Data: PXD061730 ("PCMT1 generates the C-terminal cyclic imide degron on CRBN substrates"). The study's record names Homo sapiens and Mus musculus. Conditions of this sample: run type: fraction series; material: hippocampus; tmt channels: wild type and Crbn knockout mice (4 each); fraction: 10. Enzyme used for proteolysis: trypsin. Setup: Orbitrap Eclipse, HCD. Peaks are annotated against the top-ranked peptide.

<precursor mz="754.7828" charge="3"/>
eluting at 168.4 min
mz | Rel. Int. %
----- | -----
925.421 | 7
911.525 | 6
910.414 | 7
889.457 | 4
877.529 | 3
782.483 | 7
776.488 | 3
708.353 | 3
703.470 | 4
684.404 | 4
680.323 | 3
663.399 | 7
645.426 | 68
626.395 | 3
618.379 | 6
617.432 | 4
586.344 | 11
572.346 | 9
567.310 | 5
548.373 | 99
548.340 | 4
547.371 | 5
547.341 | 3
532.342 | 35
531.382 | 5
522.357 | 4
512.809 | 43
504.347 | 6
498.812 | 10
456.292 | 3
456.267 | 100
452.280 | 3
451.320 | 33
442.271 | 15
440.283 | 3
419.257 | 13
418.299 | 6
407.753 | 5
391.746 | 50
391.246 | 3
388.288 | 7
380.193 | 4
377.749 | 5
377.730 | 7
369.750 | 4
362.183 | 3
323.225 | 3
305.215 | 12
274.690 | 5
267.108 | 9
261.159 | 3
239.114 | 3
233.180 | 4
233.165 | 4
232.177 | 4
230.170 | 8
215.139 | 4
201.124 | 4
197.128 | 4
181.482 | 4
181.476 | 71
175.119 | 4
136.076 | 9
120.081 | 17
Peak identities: 456.267 -> b5^2+ | 548.373 -> y2 | 645.426 -> b3 | 391.746 -> b4^2+ | 512.809 -> b6^2+ | 532.342 -> b2 | 451.320 -> y1 | 120.081 -> immonium F | 419.257 -> b1 | 305.215 -> intact tag | 586.344 -> b7^2+ | 267.108 -> HE internal | 663.399 -> y3 | 782.483 -> b4 | 911.525 -> b5 | 504.347 -> a2 | 274.690 -> y2^2+ | 233.165 -> LF-CO internal | 215.139 -> LT internal | 197.128 -> LT-H2O internal | 617.432 -> a3 | 380.193 -> IHE internal | 684.404 -> b9-H2O^2+ | 239.114 -> HE-CO internal | 261.159 -> LF internal | 877.529 -> y5 | 362.183 -> IHE-H2O internal | 776.488 -> y4
Possible peptides: {"(tmtpro)-NIIHELFLTTLDPK(tmtpro)": 0.99}
Formula: C93[13C]14H174N20[15N]4O28; Theoretical neutral mass: 2261.3280 Da; Error: -0.7 ppm; Explained intensity: 68%; Cleavages seen: 12 of 13; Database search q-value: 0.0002; From protein: Acyl-coenzyme A thioesterase 9, mitochondrial (Acot9, Q9R0X4); Species: Mus musculus; Residues whose order the peaks leave open: L8-T9